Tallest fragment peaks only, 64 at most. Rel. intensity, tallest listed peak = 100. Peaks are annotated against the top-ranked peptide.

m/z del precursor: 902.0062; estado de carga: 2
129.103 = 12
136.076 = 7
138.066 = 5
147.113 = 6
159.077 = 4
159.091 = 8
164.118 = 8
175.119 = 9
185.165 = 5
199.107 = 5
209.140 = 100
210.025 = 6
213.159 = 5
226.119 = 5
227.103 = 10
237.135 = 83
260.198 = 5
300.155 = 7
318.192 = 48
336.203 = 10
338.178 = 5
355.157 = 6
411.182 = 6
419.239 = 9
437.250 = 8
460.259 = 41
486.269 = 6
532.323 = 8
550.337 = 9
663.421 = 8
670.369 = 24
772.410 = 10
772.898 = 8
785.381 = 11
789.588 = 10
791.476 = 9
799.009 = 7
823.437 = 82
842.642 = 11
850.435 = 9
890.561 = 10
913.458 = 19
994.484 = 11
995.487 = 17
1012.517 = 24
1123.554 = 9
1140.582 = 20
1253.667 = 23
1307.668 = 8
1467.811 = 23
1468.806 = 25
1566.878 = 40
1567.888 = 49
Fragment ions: {"y1-H2O": 129.10, "y1": 147.11, "int VL-CO": 185.17, "a2": 209.14, "int VL": 213.16, "b2": 237.14, "y2": 260.20, "b3-H2O": 318.19, "b3": 336.20, "int C(pam)HV": 411.18, "b4-H2O": 419.24, "b4": 437.25, "b5-H2O": 532.32, "b5": 550.34, "b6": 663.42, "y5": 670.37, "b13²⁺": 772.41, "b7": 791.48, "y7": 913.46, "y8-NH3": 995.49, "y8": 1012.52, "y9-NH3": 1123.55, "y9": 1140.58, "y10": 1253.67, "b11": 1307.67, "y12": 1467.81, "y12 isotope": 1468.81, "y13": 1566.88, "y13 isotope": 1567.89}
Peptide candidates:
* HVVTLLQVQDC(pam)HVLK (prob. 0.90)
Mods: propionamide on C11 | Chemical formula: C80H135N23O22S | Calculated mass: 1801.9873 Da | Cleavages seen: 11 of 14 | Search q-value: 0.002 | Protein match: Large ribosomal subunit protein uL3m (MRPL3, P09001) | Residues: 117-131 | Species: Homo sapiens | Measured neutral mass: 1801.998 Da

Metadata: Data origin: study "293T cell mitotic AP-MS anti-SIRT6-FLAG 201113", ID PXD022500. The analysed material came from Homo sapiens. The study asks how SIRT6 and the anaphase-promoting complex (APC/C) regulate each other during mitosis. HEK293T cells stably expressing FLAG-tagged SIRT6 or an empty vector were arrested in mitosis with paclitaxel, and anti-FLAG immunoprecipitates were analysed by affinity purification mass spectrometry to find SIRT6 interaction partners. Paclitaxel-arrested 293T cells lysed, anti-FLAG immunoprecipitation, SDS-PAGE, in-gel tryptic digestion; nano-LC C18 120 min gradient, Q Exactive HF-X DDA, ion trap CID MS/MS; Sequest HT/Proteome Discoverer and SAINT scoring. Recorded for this sample: strain: HEK293T; material: cells; treatment: paclitaxel (mitotic arrest); time: mitosis; medium: DMEM with 10% fetal bovine serum; extract: anti-FLAG immunoprecipitation, in-gel digest. enzyme=trypsin. Method used for fragmentation: HCD.